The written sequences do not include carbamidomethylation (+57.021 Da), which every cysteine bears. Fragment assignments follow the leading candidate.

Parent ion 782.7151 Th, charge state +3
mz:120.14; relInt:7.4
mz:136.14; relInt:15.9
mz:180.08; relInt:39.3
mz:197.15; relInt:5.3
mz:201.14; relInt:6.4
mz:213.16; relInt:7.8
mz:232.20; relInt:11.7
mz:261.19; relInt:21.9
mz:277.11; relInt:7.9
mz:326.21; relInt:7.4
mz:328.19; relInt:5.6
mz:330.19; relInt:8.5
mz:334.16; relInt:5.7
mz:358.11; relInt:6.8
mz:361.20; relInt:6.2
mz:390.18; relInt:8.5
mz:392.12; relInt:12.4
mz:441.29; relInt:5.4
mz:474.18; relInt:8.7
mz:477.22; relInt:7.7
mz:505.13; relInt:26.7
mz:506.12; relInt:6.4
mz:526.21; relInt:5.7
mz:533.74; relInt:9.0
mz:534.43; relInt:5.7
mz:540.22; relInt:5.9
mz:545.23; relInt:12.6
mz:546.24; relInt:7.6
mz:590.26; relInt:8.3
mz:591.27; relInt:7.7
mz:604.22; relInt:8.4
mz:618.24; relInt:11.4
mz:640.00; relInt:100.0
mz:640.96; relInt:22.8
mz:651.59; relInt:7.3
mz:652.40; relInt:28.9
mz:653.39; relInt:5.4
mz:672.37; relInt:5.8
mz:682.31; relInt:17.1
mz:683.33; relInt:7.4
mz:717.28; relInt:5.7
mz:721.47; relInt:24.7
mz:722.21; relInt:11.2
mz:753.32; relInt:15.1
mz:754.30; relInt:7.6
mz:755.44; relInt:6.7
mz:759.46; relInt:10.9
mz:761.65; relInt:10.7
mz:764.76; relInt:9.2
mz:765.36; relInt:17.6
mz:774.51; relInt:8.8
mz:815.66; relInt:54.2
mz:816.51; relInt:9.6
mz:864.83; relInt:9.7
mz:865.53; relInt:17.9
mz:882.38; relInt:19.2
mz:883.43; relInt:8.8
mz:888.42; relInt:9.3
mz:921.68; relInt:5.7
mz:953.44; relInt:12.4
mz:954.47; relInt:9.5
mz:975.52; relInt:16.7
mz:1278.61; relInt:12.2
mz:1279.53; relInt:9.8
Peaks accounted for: {"y2 +GR": 232.20, "y3 +E": 361.20, "y4 +L": 474.18, "y5 +A": 545.23, "y6 +H": 682.31, "y7 +A": 753.32, "y8 +E": 882.38, "y9 +A": 953.44, "y10^2+ +L": 533.74, "y12 +PD": 1278.61, "y12^2+": 640.00, "y13^2+ +Y": 721.47, "y14^2+ +S": 765.36, "y15^2+ +T": 815.66, "y16^2+ +V": 864.83, "y17^2+ +L": 921.68, "b2 +IM(ox)": 261.19, "b3 +E": 390.18, "b4 +D": 505.13, "b5 +L": 618.24, "b6 +V": 717.28, "a5": 590.26, "Imm-Y": 136.14, "b4 13C": 506.12, "y6 13C": 683.33, "y7 13C": 754.30, "y8 13C": 883.43, "y9 13C": 954.47, "y12 13C": 1279.53}
Shortlist:
* IM(ox)EDLVTSYPDLAEAHALEGR (confidence 99%)
Modifications: oxidation on M2 | Molecular formula: C101H160N26O36S | Monoisotopic mass: 2345.1209 Da | Mass error: +1.1 ppm | Intensity explained: 58% | Cleavages seen: 17 of 20 | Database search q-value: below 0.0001

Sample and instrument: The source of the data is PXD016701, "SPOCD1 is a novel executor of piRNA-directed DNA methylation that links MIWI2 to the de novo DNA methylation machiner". Sample origin: Mus musculus. Sample details: material: foetal testis; time: embryonic day 16.5; genotype: wild type; treatment: benzonase; extract: anti-HA immunoprecipitation. Enzyme used for proteolysis: trypsin. Peptides were fragmented with HCD and the spectra were recorded on Orbitrap Fusion Lumos. Low-resolution MS/MS; allow 0.5 m/z on fragment masses.